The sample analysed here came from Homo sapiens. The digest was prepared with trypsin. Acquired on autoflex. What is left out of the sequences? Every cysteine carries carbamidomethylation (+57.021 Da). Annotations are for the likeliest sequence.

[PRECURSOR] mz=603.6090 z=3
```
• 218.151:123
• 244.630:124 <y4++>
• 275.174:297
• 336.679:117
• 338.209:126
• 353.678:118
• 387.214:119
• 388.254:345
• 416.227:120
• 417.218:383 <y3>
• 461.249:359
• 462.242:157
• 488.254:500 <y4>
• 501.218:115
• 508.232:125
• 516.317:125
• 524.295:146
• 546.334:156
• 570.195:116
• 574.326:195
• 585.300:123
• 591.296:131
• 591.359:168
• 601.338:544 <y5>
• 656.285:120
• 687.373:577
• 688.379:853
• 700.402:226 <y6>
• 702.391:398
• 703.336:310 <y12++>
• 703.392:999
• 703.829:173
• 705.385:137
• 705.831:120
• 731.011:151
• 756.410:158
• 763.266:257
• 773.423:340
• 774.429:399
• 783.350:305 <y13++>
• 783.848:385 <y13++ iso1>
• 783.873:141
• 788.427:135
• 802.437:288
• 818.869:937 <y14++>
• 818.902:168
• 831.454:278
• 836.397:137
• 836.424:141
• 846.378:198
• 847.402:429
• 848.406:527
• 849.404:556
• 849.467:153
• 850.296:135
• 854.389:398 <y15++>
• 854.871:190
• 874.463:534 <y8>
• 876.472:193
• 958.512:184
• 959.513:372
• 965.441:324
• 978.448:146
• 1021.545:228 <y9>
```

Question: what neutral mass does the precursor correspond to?
In daltons, 1807.805, from (m/z − 1.00728) × 3.

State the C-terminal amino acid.
Arginine [R].

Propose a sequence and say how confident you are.
TAACCSHFSSVLAQNR
Confidence: 99%
Other candidates: none

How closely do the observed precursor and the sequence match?
The theoretical value, m/z 603.6104, yields a relative error of -2.3 ppm.

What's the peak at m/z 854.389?
The identity of the m/z 854.389 peak is y15++: the last 15 residues (AACCSHFSSVLAQNR), charge 2+.

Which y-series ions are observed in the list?
y3, y4, y5, y6, y8, y9, y12, y13, y14 and y15.

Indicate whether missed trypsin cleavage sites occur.
Missed cleavages: none.